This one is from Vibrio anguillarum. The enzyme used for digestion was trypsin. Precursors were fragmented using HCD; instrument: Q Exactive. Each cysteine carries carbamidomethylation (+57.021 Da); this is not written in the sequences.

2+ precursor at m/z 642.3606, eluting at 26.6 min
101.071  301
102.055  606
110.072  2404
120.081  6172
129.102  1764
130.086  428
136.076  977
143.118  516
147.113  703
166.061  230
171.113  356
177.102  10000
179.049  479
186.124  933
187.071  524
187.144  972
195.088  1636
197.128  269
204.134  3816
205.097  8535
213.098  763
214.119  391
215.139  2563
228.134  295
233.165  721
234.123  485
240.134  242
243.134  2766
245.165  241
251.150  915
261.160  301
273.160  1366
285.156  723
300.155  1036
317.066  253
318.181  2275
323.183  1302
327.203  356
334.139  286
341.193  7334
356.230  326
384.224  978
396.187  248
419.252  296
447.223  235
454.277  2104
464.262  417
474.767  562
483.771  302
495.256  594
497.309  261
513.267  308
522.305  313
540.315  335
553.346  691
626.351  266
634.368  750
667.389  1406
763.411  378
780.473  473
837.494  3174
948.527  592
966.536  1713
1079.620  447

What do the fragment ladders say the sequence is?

Converting the precursor at m/z 642.3606 (2+) to neutral mass gives 1282.707 Da.

y ladder from the C-terminus, baseline water + proton = 19.018:
y1 147.113: +128.095 = K
y2 204.134: +57.021 = G
y3 341.193: +137.059 = H
y4 454.277: +113.084 = L/I
y5 553.346: +99.069 = V
y6 667.389: +114.043 = N
y7 780.473: +113.084 = L/I
y8 837.494: +57.021 = G
y9 966.536: +129.042 = E
y10 1079.620: +113.084 = L/I
MH+ exceeds the last y ion by 204.09, corresponding to a mass that would fit F + G

b ions, from the N-terminus, starting at a proton (1.007):
b2 205.097: +204.090 = a mass that would fit F + G
b3 318.181: +113.084 = L/I
b4 447.223: +129.042 = E

The steps fix (204.090 Da)LEGLNVLHGK, where a mass stands for residues that they leave open. Leu and Ile weigh the same, so both are written L.

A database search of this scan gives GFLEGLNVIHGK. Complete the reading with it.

The gap of 204.090 is GF, calculated 204.090.
The whole peptide comes to 1282.703 Da, against 1282.707 measured.

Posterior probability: 99%
Ion assignments: y_1 147.113 | y_2 204.134 | y_3 341.193 | y_4 454.277 | y_5 553.346 | y_6 667.389 | y_7 780.473 | y_8 837.494 | y_8++ 419.252 | y_9 966.536 | y_9++ 483.771 | y_10 1079.620 | y_10++ 540.315 | b_2 205.097 | b_3 318.181 | b_4 447.223 | y_1-H2O 129.102 | y_1-NH3 130.086 | y_2-H2O 186.124 | y_3-H2O 323.183 | y_9-H2O 948.527 | y_9-H2O++ 474.767 | a_2 177.102 | int(GL-CO) 143.118 | int(GL) 171.113 | int(EG) 187.071 | int(HG) 195.088 | int(NV) 214.119 | int(LE-CO) 215.139 | int(LN) 228.134 | int(FL-CO) 233.165 | int(LE) 243.134 | int(IH) 251.150 | int(FL) 261.160 | int(GLN) 285.156 | int(LEG) 300.155 | int(LNV) 327.203 | int(GLNV) 384.224 | int(NVIH) 464.262 | immonium E 102.055 | immonium H 110.072 | immonium F 120.081